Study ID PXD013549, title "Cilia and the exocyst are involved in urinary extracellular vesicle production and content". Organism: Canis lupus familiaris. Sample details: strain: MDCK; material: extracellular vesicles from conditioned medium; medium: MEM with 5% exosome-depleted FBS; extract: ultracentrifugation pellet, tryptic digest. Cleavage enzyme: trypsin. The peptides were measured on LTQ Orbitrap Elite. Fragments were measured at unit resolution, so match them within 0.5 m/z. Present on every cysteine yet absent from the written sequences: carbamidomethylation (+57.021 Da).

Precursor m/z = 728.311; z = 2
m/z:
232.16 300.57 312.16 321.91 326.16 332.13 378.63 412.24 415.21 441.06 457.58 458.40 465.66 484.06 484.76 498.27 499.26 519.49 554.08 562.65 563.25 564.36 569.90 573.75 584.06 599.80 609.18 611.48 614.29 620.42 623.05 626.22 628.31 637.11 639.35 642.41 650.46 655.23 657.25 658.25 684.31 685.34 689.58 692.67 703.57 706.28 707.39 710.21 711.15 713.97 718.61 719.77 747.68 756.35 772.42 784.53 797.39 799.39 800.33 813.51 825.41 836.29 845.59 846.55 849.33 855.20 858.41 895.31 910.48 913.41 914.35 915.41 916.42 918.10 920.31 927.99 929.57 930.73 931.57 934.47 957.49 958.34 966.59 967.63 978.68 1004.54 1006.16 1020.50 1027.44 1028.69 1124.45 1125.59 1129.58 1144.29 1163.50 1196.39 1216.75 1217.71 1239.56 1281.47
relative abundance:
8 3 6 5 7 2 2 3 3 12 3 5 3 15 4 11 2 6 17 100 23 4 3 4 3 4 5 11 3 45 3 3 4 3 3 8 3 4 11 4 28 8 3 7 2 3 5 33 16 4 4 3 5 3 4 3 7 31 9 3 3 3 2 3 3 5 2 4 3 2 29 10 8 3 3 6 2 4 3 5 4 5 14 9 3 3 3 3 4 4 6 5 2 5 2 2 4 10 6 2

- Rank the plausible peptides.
  - SEDPIDDGEWHR	very high, 99%

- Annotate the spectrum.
  312.16	y2 +HR
498.27	y3 +W
684.31	y5 +GE
799.39	y6 +D
914.35	y7 +D
1027.44	y8 +I
1124.45	y9 +P
562.65	y9 2+
1239.56	y10 +D
620.42	y10 2+
332.13	b3 +SED
657.25	b6 +PID
772.42	b7 +D
958.34	b9 +GE
1281.47	b11 +WH
611.48	y10-H2O 2+
639.35	b6-H2O
499.26	y3 iso1
658.25	b6 iso1
685.34	y5 iso1
800.33	y6 iso1
915.41	y7 iso1
1125.59	y9 iso1

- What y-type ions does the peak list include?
  y2, y3, y5, y6, y7, y8, y9 and y10.

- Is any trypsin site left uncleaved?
  No.

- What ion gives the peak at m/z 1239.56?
  Assignment for m/z 1239.56: y10, i.e. the last 10 residues (DPIDDGEWHR), charge 1+.